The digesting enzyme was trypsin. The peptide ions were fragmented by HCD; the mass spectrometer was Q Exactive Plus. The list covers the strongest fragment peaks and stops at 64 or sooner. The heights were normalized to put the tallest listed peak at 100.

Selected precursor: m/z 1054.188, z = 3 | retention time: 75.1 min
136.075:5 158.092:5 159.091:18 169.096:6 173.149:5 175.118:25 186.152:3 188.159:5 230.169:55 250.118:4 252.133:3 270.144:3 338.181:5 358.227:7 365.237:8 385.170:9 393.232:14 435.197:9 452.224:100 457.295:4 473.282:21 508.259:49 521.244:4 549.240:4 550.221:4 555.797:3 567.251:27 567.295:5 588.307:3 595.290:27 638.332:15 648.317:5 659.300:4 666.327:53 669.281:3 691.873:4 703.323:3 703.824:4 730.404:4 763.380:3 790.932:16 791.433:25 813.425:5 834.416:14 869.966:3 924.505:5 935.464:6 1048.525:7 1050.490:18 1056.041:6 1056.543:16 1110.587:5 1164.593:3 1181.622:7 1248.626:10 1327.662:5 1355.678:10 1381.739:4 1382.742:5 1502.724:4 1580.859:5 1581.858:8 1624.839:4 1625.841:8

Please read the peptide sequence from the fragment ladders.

For precursor m/z 1054.188 and charge 3+: neutral mass 3159.542 Da.

y ions in order from the C-terminus, measured from water plus a proton (19.018):
y1 175.118: +156.100 = R
y2 338.181: +163.063 = Y
y3 452.224: +114.043 = N
y4 567.251: +115.027 = tentatively D
y5 924.505: +357.254 = K(+229.16)
y6 1110.587: +186.082 = W
y7 1181.622: +71.035 = A
y9 1381.739: +200.117 = maybe L/I + S, or T + V; order not shown
y11 1624.839: +243.100 = maybe D + Q, or E + N, or G + W; order not shown
Last y -> MH+ (whole peptide): 1535.71 = residues not identified by this step

b fragments, read from the N-terminus, starting with one proton (1.007):
b1 393.232: +392.225 = Y with the terminal +229.16
b2 508.259: +115.027 = D
b3 595.290: +87.031 = S
b4 666.327: +71.037 = A
b5 763.380: +97.053 = P
b6 834.416: +71.036 = A
b7 935.464: +101.048 = T
b8 1050.490: +115.026 = D

b 1050.490 plus y 1624.839 differs from the neutral mass plus two protons by 486.23 = residues not identified by this step

These singly charged ions give only part of the sequence: (+229.16)-YDSAPATD(486.23 Da)(243.100 Da)(200.117 Da)AWK(+229.16)(115.027 Da)NYR.

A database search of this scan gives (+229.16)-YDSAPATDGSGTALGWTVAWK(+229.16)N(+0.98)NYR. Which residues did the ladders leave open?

486.23 Da is GSGTAL, whose residues add up to 486.244.
243.100 Da is GW, whose residues add up to 243.101.
200.117 Da is TV, whose residues add up to 200.116.
115.027 Da is N(+0.98), whose residues add up to 115.027.
Its calculated mass is 3159.567 Da, and the precursor gives 3159.542.

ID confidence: 0.98
Labelled peaks: 136.075 = imm Y; 158.092 = y1-NH3; 159.091 = imm W; 169.096 = int. AP; 175.118 = y1; 230.169 = whole tag; 252.133 = int. PAT-H2O; 270.144 = int. PAT; 338.181 = y2; 365.237 = a1; 385.170 = int. PATD; 393.232 = b1; 435.197 = y3-NH3; 452.224 = y3; 508.259 = b2; 549.240 = y4-H2O; 550.221 = y4-NH3; 555.797 = y6^2; 567.251 = y4; 567.295 = a3; 595.290 = b3; 638.332 = a4; 648.317 = b4-H2O; 666.327 = b4; 730.404 = int. AWK(+229.16)N(+0.98); 763.380 = b5; 834.416 = b6; 924.505 = y5; 935.464 = b7; 1048.525 = precursor-NH3^3; 1050.490 = b8; 1056.041 = y17^2; 1110.587 = y6; 1164.593 = y7-NH3; 1181.622 = y7; 1381.739 = y9; 1382.742 = y9 13C; 1624.839 = y11; 1625.841 = y11 13C